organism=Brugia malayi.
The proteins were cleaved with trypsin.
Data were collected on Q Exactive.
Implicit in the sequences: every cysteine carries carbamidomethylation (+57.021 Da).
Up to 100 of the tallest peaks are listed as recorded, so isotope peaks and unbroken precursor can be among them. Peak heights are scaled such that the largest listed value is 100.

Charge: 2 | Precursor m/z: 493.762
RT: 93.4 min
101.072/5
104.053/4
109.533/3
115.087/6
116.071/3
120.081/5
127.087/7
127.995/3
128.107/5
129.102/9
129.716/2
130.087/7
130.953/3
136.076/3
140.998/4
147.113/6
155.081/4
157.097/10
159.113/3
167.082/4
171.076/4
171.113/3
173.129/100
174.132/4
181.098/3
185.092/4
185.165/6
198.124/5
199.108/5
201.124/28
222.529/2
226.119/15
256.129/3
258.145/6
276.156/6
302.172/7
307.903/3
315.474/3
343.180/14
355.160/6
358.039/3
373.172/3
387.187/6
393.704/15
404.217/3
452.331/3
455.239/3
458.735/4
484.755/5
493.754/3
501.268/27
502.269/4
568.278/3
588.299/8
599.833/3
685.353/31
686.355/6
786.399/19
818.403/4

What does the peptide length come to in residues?
9 residues in total.

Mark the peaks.
173.13 (a2), 685.35 (y6), 201.12 (b2), 501.27 (y4), 786.40 (y7), 226.12 (internal PQ), 393.70 (y7 2+), 343.18 (y6 2+), 157.10 (internal PS-CO), 129.10 (y1-H2O), 588.30 (y5), 302.17 (b3), 130.09 (y1-NH3), 258.15 (y2-H2O), 147.11 (y1), 276.16 (y2), 686.36 (y6 13C), 355.16 (internal PQE), 387.19 (y3-NH3), 101.07 (Q immonium), 484.76 (prec-H2O 2+), 198.12 (internal PQ-CO), 199.11 (internal TP), 167.08 (internal PS-H2O), 502.27 (y4 13C), 185.09 (internal PS), 174.13 (a2 13C), 404.22 (y3), 171.11 (internal TP-CO), 181.10 (internal TP-H2O)

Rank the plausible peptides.
SITPSPQEK
Probability correct: 0.99

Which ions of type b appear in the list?
b2 and b3.

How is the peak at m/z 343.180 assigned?
The peak at m/z 343.180 belongs to y6 2+, i.e. the last 6 residues (PSPQEK), charge 2+.